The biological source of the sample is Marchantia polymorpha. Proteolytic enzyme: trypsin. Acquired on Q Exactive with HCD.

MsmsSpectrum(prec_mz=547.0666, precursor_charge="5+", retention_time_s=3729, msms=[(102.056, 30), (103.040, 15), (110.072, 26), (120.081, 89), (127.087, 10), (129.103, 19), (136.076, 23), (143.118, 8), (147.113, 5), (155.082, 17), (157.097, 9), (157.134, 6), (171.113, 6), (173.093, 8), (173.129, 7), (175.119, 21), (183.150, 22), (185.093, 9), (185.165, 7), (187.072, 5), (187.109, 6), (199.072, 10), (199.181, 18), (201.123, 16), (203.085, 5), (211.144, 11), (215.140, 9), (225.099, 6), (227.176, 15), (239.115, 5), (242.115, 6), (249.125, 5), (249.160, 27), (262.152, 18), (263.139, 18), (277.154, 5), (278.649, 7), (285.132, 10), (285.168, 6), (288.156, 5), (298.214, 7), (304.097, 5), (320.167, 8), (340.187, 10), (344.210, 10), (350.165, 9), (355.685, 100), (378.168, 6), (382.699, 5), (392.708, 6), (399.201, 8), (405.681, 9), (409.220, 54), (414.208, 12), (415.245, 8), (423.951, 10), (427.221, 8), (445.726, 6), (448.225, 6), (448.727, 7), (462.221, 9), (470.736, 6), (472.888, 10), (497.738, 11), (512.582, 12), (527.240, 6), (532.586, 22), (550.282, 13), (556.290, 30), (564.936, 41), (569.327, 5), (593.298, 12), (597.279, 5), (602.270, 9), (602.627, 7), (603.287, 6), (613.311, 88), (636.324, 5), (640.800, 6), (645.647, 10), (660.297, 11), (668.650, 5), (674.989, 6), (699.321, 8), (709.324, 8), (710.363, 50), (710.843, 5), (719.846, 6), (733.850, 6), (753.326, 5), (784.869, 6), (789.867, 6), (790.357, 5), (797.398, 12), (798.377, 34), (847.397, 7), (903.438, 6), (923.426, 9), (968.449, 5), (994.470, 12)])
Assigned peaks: y1 +R = 175.12, y2 +S = 262.15, y3 +F = 409.22, y4 +F = 556.29, y4++ = 278.65, y5 +G = 613.31, y6 +P = 710.36, y6++ = 355.69, y7 +S = 797.40, y7++ = 399.20, b2 +IY = 277.15, b3 +H = 414.21, b6 +SHD = 753.33, b7++ +G = 405.68, b8 +L = 923.43, b8++ = 462.22, b9 +A = 994.47, b9++ = 497.74, b13++ = 733.85, b14++ +E = 798.38, b14+++ = 532.59, b15+++ +P = 564.94, b16++ +L = 903.44, b16+++ = 602.63, b17+++ +E = 645.65, a2 = 249.16, int PG-CO = 127.09, int GL-CO = 143.12, int PG = 155.08, int SP-CO = 157.10, int GL = 171.11, int PL-CO = 183.15, int SP = 185.09, int PL = 211.14, int HS = 225.10, int HT = 239.12, int SPG = 242.12, int EPL = 340.19, int PLES = 427.22, int PHTHE = 602.27, int PHTHEP = 699.32, immonium E = 102.06, immonium H = 110.07, immonium F = 120.08, immonium Y = 136.08
Matches: {"IYHSHDGLAPHTHEPLESPGFFSR": "secure"}
Chemical formula: C124H175N35O36; Theoretical neutral mass: 2730.2939 Da; Share of listed intensity explained: 67%; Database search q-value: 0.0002; From protein: Urease accessory protein G (AXG93_2145s1800, A0A176VYN0); Organism: Marchantia polymorpha; Precursor neutral mass: 2730.297 Da; Order taken from the database: I1-Y2, S4-D6, P10-H13